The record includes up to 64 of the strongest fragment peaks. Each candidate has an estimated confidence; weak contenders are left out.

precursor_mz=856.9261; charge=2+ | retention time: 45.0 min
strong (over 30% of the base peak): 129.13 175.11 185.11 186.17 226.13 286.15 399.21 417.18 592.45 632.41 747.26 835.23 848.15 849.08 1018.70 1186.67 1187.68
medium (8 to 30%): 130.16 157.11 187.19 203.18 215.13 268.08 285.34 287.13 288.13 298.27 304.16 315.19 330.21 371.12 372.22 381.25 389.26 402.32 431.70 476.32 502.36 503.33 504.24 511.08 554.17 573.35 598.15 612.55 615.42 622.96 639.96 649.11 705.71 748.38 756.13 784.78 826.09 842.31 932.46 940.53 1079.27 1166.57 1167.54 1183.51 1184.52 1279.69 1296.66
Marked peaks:
402.32: y3
503.33: y4
632.41: y5
747.26: y6
431.70: y7^2
1183.51: y10
592.45: y10^2
1296.66: y11
756.13: y13^2
203.18: b2
304.16: b3
417.18: b4
157.11: y1-18
185.11: b2-18
286.15: b3-18
399.21: b4-18
389.26: a4
502.36: a5
175.11: y1 or a2
848.15: precursor-18^2
748.38: y6 iso1
Interpretation: TTTIISFSDDETARR
Est. probability: 0.99
Modifications: none; Theoretical neutral mass: 1711.8377 Da; Intensity explained: 41%; Backbone bonds with an ion: 9 of 14; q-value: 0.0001; Neutral mass: 1711.838 Da

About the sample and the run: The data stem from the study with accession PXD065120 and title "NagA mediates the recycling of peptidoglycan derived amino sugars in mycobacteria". Species of origin: Mycolicibacterium smegmatis. Experimental condition: material: whole cells; medium: Middlebrook 7H9; time: mid-exponential phase (OD600 0.8); genotype: nagA deletion mutant. The proteins were cleaved with trypsin. Source instrument: Orbitrap Fusion. Low-resolution MS/MS; allow 0.5 m/z on fragment masses.